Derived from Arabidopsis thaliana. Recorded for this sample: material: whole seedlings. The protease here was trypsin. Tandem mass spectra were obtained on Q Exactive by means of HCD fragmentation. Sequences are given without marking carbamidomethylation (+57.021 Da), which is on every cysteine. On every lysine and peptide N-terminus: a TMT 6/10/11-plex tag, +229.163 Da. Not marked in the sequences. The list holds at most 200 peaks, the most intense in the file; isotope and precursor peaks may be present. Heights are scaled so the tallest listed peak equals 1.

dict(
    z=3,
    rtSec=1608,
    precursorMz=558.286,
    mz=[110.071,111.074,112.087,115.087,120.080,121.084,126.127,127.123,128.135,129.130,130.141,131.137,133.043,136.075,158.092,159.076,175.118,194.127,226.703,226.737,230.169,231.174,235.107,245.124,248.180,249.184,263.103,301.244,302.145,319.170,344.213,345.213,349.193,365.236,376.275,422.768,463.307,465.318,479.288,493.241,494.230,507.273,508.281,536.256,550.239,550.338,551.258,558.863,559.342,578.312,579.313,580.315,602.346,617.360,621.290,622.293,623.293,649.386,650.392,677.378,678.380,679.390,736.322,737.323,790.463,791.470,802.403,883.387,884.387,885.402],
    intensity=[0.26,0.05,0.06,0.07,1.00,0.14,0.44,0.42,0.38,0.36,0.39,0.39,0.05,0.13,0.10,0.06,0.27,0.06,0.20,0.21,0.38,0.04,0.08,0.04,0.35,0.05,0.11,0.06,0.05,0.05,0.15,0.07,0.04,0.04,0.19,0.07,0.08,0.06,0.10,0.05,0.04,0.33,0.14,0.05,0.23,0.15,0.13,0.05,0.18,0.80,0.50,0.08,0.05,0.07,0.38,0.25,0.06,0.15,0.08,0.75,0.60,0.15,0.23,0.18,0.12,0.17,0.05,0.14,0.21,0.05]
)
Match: NYAVIFDAGSSGSR
Confidence in the match: 0.99
Molecular formula: C70[13C]4H114N19[15N]O24 | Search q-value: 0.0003
Ions assigned:
| m/z | ion |
|---|---|
| 112.087 | R-17 immonium |
| 120.080 | F immonium |
| 121.084 | F immonium 13C |
| 126.127 | reporter ion |
| 127.123 | reporter ion |
| 128.135 | reporter ion |
| 129.130 | reporter ion |
| 130.141 | reporter ion |
| 131.137 | reporter ion |
| 136.075 | Y immonium |
| 158.092 | y1-17 |
| 175.118 | y1 |
| 230.169 | tag ion |
| 231.174 | tag ion 13C |
| 235.107 | internal-YA |
| 245.124 | y2-17 |
| 263.103 | internal-FD |
| 302.145 | y3-17 |
| 319.170 | y3 |
| 344.213 | b1 |
| 345.213 | b1 13C |
| 479.288 | a2 |
| 493.241 | y5 |
| 507.273 | b2 |
| 508.281 | b2 13C |
| 578.312 | b3 |
| 579.313 | b3 13C |
| 580.315 | b3 13C2 |
| 621.290 | y7 |
| 622.293 | y7 13C |
| 623.293 | y7 13C2 |
| 649.386 | a4 |
| 650.392 | a4 13C |
| 677.378 | b4 |
| 678.380 | b4 13C |
| 679.390 | b4 13C2 |
| 736.322 | y8 |
| 737.323 | y8 13C |
| 790.463 | b5 |
| 883.387 | y9 |